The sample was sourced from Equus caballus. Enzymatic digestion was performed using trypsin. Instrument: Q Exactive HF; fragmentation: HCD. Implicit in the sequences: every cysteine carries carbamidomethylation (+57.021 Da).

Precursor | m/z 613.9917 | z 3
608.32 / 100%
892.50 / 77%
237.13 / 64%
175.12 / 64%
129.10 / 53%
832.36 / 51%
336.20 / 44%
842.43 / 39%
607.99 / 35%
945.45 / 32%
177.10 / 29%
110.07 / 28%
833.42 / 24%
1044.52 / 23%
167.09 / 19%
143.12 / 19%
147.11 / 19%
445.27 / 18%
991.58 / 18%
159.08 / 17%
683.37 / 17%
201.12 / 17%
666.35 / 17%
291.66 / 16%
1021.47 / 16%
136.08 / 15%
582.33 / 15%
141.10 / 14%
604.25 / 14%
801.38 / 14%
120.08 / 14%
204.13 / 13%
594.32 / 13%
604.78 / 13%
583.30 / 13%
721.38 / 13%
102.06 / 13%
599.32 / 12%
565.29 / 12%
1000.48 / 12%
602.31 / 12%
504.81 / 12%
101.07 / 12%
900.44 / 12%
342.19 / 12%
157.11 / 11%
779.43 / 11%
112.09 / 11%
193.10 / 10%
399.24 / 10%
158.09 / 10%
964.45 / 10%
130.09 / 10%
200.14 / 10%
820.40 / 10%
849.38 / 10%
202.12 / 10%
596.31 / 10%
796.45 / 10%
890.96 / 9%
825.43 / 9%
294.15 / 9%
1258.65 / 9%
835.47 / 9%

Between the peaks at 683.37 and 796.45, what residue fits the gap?
The gap amounts to 113.08; the matching residue is leucine or isoleucine (L/I) at residue mass 113.08.

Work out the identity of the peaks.
175.12: y1+ +R, 445.27: y4+ +GGR, 582.33: y5+ +H, 291.66: y5++, 683.37: y6+ +T, 342.19: y6++, 796.45: y7+ +L, 504.81: y9++ +IV, 721.38: y13++, 842.43: y15++ +LE, 399.24: b3+ +RLE, 832.36: b7+, 945.45: b8+ +I, 1044.52: b9+ +V, 1258.65: b11+ +LT, 157.11: y1-H2O+, 158.09: y1-NH3+, 565.29: y5-NH3+, 666.35: y6-NH3+, 779.43: y7-NH3+, 991.58: y9-NH3+, 607.99: precursor-H2O+++, 608.32: precursor-NH3+++, 102.06: Imm-E, 110.07: Imm-H, 112.09: Imm-R-NH3

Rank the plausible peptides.
RLEGCSEIVLTHGGRR (near certain, 99%)

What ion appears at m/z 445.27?
The ion y4+ gives the peak at m/z 445.27; it corresponds to the last 4 residues (GGRR), charge 1+.

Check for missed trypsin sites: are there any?
The count is 2, after R1 and R15.

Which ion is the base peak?
The m/z 608.32 peak is precursor-NH3+++, meaning the whole peptide after loss of ammonia.

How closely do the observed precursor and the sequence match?
The m/z should be 613.9917 in theory, so the error is 0.0 ppm.